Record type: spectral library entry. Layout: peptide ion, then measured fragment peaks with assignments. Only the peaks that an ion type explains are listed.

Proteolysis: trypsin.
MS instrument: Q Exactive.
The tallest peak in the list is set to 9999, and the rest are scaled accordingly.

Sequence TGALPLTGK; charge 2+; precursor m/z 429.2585
[
* 129.102/1714 = y1-H2O+
* 131.081/2534 = a2+
* 147.113/1190 = y1+
* 159.076/8483 = b2+
* 204.134/1600 = y2+
* 212.102/773 = b3-H2O+
* 230.113/7302 = b3+
* 258.163/1093 = y5++
* 305.182/5476 = y3+
* 312.191/1772 = int(PLT)
* 418.264/1091 = y4+
* 497.309/1355 = y5-H2O+
* 515.318/9999 = y5+
* 628.401/1171 = y6+
* 699.439/1080 = y7+
* 756.463/1568 = y8+
]
Match confidence: 0.99

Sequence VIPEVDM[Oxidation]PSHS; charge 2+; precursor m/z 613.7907
[
* 110.071/6818 = immonium H
* 185.165/9999 = a2+
* 243.109/3209 = y2+
* 427.192/7743 = y4+
* 441.196/3575 = int(PEVD)
* 475.712/3170 = y9-CH4SO++
* 507.712/3775 = y9++
* 689.256/2565 = y6+
* 724.325/3104 = y7-CH4SO+
* 788.322/7943 = y7+
* 853.362/2954 = y8-CH4SO+
* 917.357/2630 = y8+
* 950.418/2965 = y9-CH4SO+
* 1014.407/2383 = y9+
]
Match confidence: 0.99